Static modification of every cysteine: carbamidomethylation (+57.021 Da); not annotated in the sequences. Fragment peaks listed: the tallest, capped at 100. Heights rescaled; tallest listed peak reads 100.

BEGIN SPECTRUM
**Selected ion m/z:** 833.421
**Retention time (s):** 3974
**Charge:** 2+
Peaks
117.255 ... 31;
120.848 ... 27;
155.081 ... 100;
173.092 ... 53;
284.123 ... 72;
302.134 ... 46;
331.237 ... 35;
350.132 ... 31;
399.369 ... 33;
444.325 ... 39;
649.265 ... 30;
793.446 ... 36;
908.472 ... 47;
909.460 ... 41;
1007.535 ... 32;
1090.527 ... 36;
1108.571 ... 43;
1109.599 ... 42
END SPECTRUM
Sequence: ATEAGQTVDFSDLAIK
Assignment confidence: near certain, 99%
Matched intensity: 69%
Bonds covered: 8 of 15
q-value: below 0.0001
Protein match: Glycerol uptake facilitator protein (SP_1491, A0A0H2UQR5)
Location: 182-197
Organism: Streptococcus pneumoniae
Residues the ladder does not order: A1-T2, A4-Q6, F10-D12, A14-K16
Annotated peaks: 155.081 [b(2)-H2O+] | 284.123 [b(3)-H2O+] | 173.092 [b(2)+] | 908.472 [y(8)+] | 302.134 [b(3)+] | 1108.571 [y(10)+] | 444.325 [y(4)+] | 793.446 [y(7)+] | 331.237 [y(3)+] | 1007.535 [y(9)+] | 350.132 [internal DFS]

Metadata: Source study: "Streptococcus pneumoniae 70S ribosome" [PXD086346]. Material from Streptococcus pneumoniae TIGR4 was analysed. Sample details: strain: TIGR4; material: purified 70S ribosome; genotype: wild type; extract: in-gel trypsin digest, three gel slices. Digestion: trypsin. Tandem mass spectra were obtained on Q Exactive HF.